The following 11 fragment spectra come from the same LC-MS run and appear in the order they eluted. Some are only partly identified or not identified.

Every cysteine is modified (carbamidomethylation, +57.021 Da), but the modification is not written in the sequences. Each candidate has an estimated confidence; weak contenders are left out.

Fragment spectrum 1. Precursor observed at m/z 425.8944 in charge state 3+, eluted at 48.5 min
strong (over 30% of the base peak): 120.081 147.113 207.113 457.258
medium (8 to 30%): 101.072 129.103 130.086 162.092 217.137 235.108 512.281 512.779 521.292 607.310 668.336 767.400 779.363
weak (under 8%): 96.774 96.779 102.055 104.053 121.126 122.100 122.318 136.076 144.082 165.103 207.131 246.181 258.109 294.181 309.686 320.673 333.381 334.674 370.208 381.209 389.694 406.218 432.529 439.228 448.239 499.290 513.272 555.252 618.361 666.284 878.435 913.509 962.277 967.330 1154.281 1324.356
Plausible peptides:
1) SFQPGRDELVK	90%
Calculated monoisotopic mass: 1274.6619 Da
Precursor mass error: -0.4 ppm
Share of listed intensity explained: 71%
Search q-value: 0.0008
Order not fixed by the main ion series: S1-F2, P4-L9
Identified fragments: 101.07 is Q immonium, 102.06 is E immonium, 120.08 is F immonium, 129.10 is y1-H2O, 130.09 is y1-NH3, 147.11 is y1, 207.11 is a2, 235.11 is b2, 246.18 is y2, 457.26 is y8²⁺, 512.28 is y9-H2O²⁺, 512.78 is y9-NH3²⁺, 521.29 is y9²⁺, 555.25 is internal-PGRDE, 668.34 is internal-PGRDEL, 913.51 is y8

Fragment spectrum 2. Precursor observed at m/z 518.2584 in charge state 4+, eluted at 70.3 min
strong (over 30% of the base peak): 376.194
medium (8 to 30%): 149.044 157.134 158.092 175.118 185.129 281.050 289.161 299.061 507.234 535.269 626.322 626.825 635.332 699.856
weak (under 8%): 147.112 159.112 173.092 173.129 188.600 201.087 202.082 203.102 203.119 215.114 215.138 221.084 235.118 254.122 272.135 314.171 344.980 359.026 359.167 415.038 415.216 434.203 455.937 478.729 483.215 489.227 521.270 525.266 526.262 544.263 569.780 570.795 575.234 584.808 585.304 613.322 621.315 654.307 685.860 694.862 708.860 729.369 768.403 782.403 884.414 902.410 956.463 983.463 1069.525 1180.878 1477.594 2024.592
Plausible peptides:
1) IAETEKYPHVTFFMSGGR	99%
Calculated monoisotopic mass: 2069.0040 Da
Precursor mass error: +0.2 ppm
Share of listed intensity explained: 74%
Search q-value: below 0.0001
Order not fixed by the main ion series: I1-A2, K6-P8
Identified fragments: 157.13 is a2, 158.09 is y1-NH3, 173.09 is internal-AE-CO, 175.12 is y1, 185.13 is b2, 188.60 is y4²⁺, 201.09 is internal-AE, 202.08 is internal-SGG, 215.11 is y2-NH3, 235.12 is internal-PH, 254.12 is y5²⁺, 272.14 is y3-NH3, 289.16 is y3, 314.17 is b3, 359.17 is y4-NH3, 376.19 is y4, 415.22 is b4, 489.23 is y5-H2O, 507.23 is y5, 526.26 is b9-H2O²⁺, 535.27 is b9²⁺, 544.26 is b5, 569.78 is y10²⁺, 584.81 is b10²⁺, 626.32 is b11-H2O²⁺, 626.83 is b11-NH3²⁺, 635.33 is b11²⁺, 654.31 is y6, 699.86 is b12-H2O²⁺, 708.86 is b12²⁺, 729.37 is internal-PHVTFF, 782.40 is b13²⁺, 884.41 is y8-H2O, 902.41 is y8, 983.46 is y9-H2O, 1069.53 is b9

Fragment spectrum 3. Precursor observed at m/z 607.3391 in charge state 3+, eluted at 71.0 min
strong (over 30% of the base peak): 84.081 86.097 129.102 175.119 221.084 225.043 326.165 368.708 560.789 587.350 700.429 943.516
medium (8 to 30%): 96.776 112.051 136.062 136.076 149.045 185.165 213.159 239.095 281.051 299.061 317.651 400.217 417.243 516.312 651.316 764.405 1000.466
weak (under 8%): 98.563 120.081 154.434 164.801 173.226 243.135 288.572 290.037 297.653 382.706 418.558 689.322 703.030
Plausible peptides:
1) KAEQHGIINELAVLER	99%
Calculated monoisotopic mass: 1818.9952 Da
Precursor mass error: +0.2 ppm
Share of listed intensity explained: 61%
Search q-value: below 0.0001
Order not fixed by the main ion series: K1-H5, N9-E10, L14-E15
Identified fragments: 84.08 is K-NH3 immonium, 86.10 is L/I immonium, 175.12 is y1, 185.17 is internal-VL-CO, 213.16 is internal-VL, 243.14 is internal-EL, 297.65 is b5²⁺, 317.65 is b6-NH3²⁺, 326.17 is b6²⁺, 382.71 is b7²⁺, 400.22 is y3-NH3, 417.24 is y3, 516.31 is y4, 560.79 is b10²⁺, 587.35 is y5, 651.32 is b6, 700.43 is y6, 764.41 is b7, 943.52 is y8

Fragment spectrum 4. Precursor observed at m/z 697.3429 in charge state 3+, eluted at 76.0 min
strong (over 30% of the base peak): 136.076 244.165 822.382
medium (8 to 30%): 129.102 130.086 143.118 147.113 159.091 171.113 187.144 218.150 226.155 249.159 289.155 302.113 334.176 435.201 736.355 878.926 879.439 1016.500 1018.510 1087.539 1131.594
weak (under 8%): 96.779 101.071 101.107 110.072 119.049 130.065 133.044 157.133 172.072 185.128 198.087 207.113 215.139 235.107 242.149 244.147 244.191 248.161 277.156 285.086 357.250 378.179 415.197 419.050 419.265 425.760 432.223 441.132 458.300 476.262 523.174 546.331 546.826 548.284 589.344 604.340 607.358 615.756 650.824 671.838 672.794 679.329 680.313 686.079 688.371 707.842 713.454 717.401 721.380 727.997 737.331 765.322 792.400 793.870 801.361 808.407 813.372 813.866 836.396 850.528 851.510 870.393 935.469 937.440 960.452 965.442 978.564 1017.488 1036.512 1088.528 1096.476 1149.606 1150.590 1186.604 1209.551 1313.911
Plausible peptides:
1) VAYIGDGNNVAHSLMIGCAK	99%
Calculated monoisotopic mass: 2089.0085 Da
Precursor mass error: -0.8 ppm
Share of listed intensity explained: 60%
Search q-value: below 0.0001
Order not fixed by the main ion series: V1-A2
Identified fragments: 101.11 is K immonium, 110.07 is H immonium, 129.10 is y1-H2O, 130.09 is y1-NH3, 133.04 is C(cam) immonium, 136.08 is Y immonium, 143.12 is a2, 147.11 is y1, 171.11 is b2, 172.07 is internal-GN, 207.11 is internal-AY-CO, 218.15 is y2, 235.11 is internal-AY, 249.16 is internal-YI-CO, 277.16 is internal-YI, 334.18 is b3, 378.18 is y3, 435.20 is y4, 548.28 is y5, 650.82 is y12²⁺, 679.33 is y6, 707.84 is y13²⁺, 736.36 is y14²⁺, 792.40 is y7, 793.87 is y15²⁺, 813.37 is y16-H2O²⁺, 813.87 is y16-NH3²⁺, 822.38 is y16²⁺, 878.93 is y17²⁺, 879.44 is y8, 960.45 is y18²⁺, 1016.50 is y9, 1087.54 is y10, 1186.60 is y11
Probably mixed in: WDLQHGVVTIPK [z=2] - 244.17 is y2, 302.11 is b2, 357.25 is y3, 415.20 is b3, 680.31 is b5, 713.45 is y7, 737.33 is b6, 935.47 is b8, 978.56 is y9, 1036.51 is b9, 1149.61 is b10

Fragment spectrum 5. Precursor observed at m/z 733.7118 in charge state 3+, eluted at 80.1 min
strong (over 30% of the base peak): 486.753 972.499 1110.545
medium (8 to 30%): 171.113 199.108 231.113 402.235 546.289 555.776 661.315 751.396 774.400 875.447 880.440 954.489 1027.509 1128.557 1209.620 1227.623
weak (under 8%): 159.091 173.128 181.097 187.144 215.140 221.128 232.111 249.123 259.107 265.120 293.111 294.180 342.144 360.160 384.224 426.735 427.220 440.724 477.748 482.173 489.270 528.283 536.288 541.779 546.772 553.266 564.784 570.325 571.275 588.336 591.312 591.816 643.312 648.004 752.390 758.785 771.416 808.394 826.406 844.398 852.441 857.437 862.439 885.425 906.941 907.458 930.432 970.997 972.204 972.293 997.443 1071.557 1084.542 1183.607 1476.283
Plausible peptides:
1) KGSTITYEFTVPTLDGSPSAK	99%
Calculated monoisotopic mass: 2198.1107 Da
Precursor mass error: +1.3 ppm
Share of listed intensity explained: 86%
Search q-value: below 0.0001
Order not fixed by the main ion series: K1-T6, P18-K21
Identified fragments: 171.11 is internal-PT-CO, 181.10 is internal-PT-H2O, 187.14 is internal-TI-CO, 199.11 is internal-PT, 215.14 is internal-TI, 221.13 is internal-FT-CO, 231.11 is internal-FT-H2O, 249.12 is internal-FT, 265.12 is internal-TY, 293.11 is internal-YE, 384.22 is y4-H2O, 402.24 is y4, 427.22 is internal-PTLD, 440.72 is b8²⁺, 477.75 is y10-H2O²⁺, 486.75 is y10²⁺, 489.27 is y5, 528.28 is y6-H2O, 536.29 is y11²⁺, 546.29 is y6, 555.78 is b10-H2O²⁺, 564.78 is b10²⁺, 570.33 is b6-H2O, 571.28 is internal-PTLDGS, 588.34 is b6, 661.32 is y7, 751.40 is b7, 774.40 is y8, 852.44 is a8, 857.44 is y9-H2O, 875.45 is y9, 880.44 is b8, 954.49 is y10-H2O, 972.50 is y10, 1027.51 is b9, 1110.55 is b10-H2O, 1128.56 is b10, 1209.62 is b11-H2O, 1227.62 is b11

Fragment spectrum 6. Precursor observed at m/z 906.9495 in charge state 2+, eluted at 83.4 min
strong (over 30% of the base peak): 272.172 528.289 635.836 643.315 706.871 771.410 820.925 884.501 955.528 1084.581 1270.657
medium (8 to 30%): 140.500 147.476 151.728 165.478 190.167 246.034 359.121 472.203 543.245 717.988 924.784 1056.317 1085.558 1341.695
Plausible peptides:
1) GDIDAAWEALKDGAQPR	99%
Calculated monoisotopic mass: 1811.8802 Da
Precursor mass error: +2.3 ppm
Share of listed intensity explained: 76%
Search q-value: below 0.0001
Order not fixed by the main ion series: G1-D2, I3-D4, G13-Q15, P16-R17
Identified fragments: 272.17 is y2, 472.20 is b5, 528.29 is y5, 543.25 is b6, 635.84 is y11²⁺, 643.32 is y6, 706.87 is y13²⁺, 771.41 is y7, 820.93 is y15²⁺, 884.50 is y8, 955.53 is y9, 1084.58 is y10, 1270.66 is y11, 1341.70 is y12

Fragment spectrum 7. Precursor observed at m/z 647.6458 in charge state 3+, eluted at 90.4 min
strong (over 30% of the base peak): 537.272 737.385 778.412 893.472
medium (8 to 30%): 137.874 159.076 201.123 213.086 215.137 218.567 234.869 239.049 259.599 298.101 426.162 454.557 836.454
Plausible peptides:
1) EADQFGVETAGVSLNFEK	60%
Identified fragments: 201.12 is internal-SL, 298.10 is b3-H2O, 426.16 is b4-H2O, 537.27 is y4, 737.39 is y6, 836.45 is y7, 893.47 is y8

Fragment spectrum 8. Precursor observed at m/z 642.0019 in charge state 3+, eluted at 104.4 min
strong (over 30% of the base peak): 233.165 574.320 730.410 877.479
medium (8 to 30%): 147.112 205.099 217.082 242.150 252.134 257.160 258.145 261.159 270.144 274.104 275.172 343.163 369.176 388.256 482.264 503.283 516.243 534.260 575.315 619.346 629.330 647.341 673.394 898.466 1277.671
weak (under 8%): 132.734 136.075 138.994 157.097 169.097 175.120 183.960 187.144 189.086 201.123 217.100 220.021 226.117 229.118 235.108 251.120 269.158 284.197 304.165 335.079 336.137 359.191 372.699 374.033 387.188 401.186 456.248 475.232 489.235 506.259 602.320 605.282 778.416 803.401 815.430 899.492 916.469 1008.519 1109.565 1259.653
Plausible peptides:
1) IFSEGLPATMFGVADIQK	99%
Calculated monoisotopic mass: 1922.9812 Da
Precursor mass error: +1.4 ppm
Share of listed intensity explained: 81%
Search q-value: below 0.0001
Order not fixed by the main ion series: I1-F2, S3-G5, P7-A8
Identified fragments: 147.11 is y1, 157.10 is internal-GV, 169.10 is internal-PA, 189.09 is internal-SE-CO, 201.12 is internal-DI-CO, 205.10 is internal-FG, 217.08 is internal-SE, 229.12 is internal-DI, 233.17 is a2, 235.11 is internal-FS, 242.15 is internal-IQ, 252.13 is internal-PAT-H2O, 257.16 is y2-H2O, 258.15 is y2-NH3, 261.16 is b2, 270.14 is internal-PAT, 274.10 is internal-SEG, 275.17 is y2, 304.17 is internal-FGV, 336.14 is internal-MFG, 343.16 is internal-GVAD, 387.19 is internal-SEGL, 388.26 is y3, 401.19 is internal-PATM, 503.28 is y4, 506.26 is a5, 516.24 is b5-H2O, 534.26 is b5, 574.32 is y5, 619.35 is a6, 629.33 is b6-H2O, 647.34 is b6, 673.39 is y6, 730.41 is y7, 815.43 is b8, 877.48 is y8, 898.47 is b9-H2O, 1008.52 is y9, 1109.57 is y10, 1259.65 is y12-H2O

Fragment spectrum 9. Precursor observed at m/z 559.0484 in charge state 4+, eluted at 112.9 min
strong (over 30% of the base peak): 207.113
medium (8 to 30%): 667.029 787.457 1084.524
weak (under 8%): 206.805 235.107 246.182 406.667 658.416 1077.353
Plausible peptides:
1) SFDENVRDILEKEIEAVVK	60%
Identified fragments: 207.11 is a2, 235.11 is b2, 246.18 is y2, 658.42 is y6, 667.03 is y17³⁺, 787.46 is y7

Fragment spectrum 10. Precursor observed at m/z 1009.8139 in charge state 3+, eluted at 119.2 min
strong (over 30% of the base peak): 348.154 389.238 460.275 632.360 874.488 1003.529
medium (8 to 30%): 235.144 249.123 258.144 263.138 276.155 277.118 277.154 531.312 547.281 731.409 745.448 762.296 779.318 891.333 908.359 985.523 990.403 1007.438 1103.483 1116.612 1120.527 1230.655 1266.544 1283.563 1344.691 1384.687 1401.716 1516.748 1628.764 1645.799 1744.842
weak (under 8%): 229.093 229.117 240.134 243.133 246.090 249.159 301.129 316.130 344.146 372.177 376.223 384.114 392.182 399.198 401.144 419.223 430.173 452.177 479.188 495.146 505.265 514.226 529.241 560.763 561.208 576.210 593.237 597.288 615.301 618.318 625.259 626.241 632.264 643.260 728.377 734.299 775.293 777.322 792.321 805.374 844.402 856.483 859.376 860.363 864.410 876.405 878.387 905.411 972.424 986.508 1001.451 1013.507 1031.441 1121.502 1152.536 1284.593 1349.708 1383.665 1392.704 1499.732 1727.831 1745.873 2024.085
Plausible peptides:
1) FEAMNWEVLYVEDGNNIEELTAAIEK	99%
Calculated monoisotopic mass: 3026.4219 Da
Precursor mass error: -0.7 ppm
Share of listed intensity explained: 80%
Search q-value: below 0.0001
Order not fixed by the main ion series: F1-E2, M4-N5, V8-Y10, E25-K26
Identified fragments: 229.09 is internal-NN, 229.12 is internal-EV, 235.14 is internal-YV-CO, 243.13 is internal-IE, 246.09 is internal-MN, 249.12 is a2, 249.16 is internal-LY-CO, 258.14 is y2-H2O, 263.14 is internal-YV, 276.16 is y2, 277.12 is b2, 277.15 is internal-LY, 301.13 is internal-NW, 316.13 is internal-WE, 344.15 is internal-VED, 348.15 is b3, 372.18 is internal-IEE, 376.22 is internal-VLY, 389.24 is y3, 392.18 is internal-YVE, 399.20 is internal-GNNI, 430.17 is internal-NWE, 460.28 is y4, 505.27 is internal-EVLY, 529.24 is internal-NWEV, 531.31 is y5, 561.21 is internal-MNWE, 576.21 is b5-NH3, 593.24 is b5, 632.36 is y6, 745.45 is y7, 762.30 is b6-NH3, 779.32 is b6, 856.48 is y8-H2O, 874.49 is y8, 891.33 is b7-NH3, 908.36 is b7, 985.52 is y9-H2O, 986.51 is y9-NH3, 990.40 is b8-NH3, 1003.53 is y9, 1103.48 is b9-NH3, 1116.61 is y10, 1230.66 is y11, 1266.54 is b10-NH3, 1283.56 is b10, 1344.69 is y12, 1384.69 is y13-NH3, 1401.72 is y13, 1499.73 is y14-NH3, 1516.75 is y14, 1628.76 is y15-NH3, 1645.80 is y15, 1727.83 is y16-NH3, 1744.84 is y16

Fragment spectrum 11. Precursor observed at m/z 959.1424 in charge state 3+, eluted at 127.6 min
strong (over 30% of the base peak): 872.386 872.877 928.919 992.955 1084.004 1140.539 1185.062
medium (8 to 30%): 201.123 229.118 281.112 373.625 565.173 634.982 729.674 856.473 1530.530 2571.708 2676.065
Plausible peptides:
1) ITHLDDEMMDKVDEALQISLALIDF	60%
Identified fragments: 201.12 is internal-IS, 229.12 is internal-LD, 281.11 is y2, 872.39 is b15²⁺, 928.92 is b16²⁺, 992.96 is b17²⁺, 1084.00 is b19-H2O²⁺, 1140.54 is b20-H2O²⁺, 1185.06 is b21²⁺

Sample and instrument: Species in the dataset: Escherichia coli and Bacillus subtilis subsp. subtilis 6051-HGW. Conditions of this sample: strain: ATCC 6051; material: cells; medium: Bacillus minimal medium with glucose; treatment: glucose-2-13C labeling; dose: 0% 13C2 glucose (natural abundance). Proteolysis was carried out with trypsin. Recorded with HCD fragmentation (instrument: Q Exactive Plus).